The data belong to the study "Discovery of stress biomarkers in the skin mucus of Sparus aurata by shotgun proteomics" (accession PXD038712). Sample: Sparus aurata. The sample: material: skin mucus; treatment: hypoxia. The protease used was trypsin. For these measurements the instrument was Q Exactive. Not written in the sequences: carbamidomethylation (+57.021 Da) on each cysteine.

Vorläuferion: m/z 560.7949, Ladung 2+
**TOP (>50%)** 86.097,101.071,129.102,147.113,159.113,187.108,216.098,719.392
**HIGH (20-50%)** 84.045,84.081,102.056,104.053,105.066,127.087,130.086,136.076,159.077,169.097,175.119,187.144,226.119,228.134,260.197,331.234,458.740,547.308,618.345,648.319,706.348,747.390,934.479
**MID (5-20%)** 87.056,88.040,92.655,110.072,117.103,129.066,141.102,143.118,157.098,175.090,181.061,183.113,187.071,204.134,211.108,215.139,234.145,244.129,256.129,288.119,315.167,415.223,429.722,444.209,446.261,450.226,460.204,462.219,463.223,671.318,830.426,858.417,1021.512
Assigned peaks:
147.11,y1 +K
260.20,y2 +L
331.23,y3 +A
446.26,y4 +D
547.31,y5 +T
618.35,y6 +A
719.39,y7 +T
934.48,y9 +SQ
1021.51,y10 +S
187.11,b2 +VS
129.10,y1-H2O
130.09,y1-NH3
830.43,y8-NH3
415.22,y8-H2O++
458.74,y9-H2O++
169.10,b2-H2O
256.13,b3-H2O
159.11,a2
159.08,internal DA-CO
187.07,internal DA
216.10,internal SQ
288.12,internal ATD
84.05,Q-NH3 immonium
84.08,K-NH3 immonium
86.10,L/I immonium
88.04,D immonium
101.07,Q immonium
Rank 1: VSSQTATDALK
Estimated probability: 99%
Chemical formula: C46H81N13O19 | Intensity explained: 60% | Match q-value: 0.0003 | From protein: poly(ADP-ribose) glycohydrolase (PARG, A0A671Y3X9) | Position in protein: 751-761 | Species: Sparus aurata | Order taken from the database: S3-Q4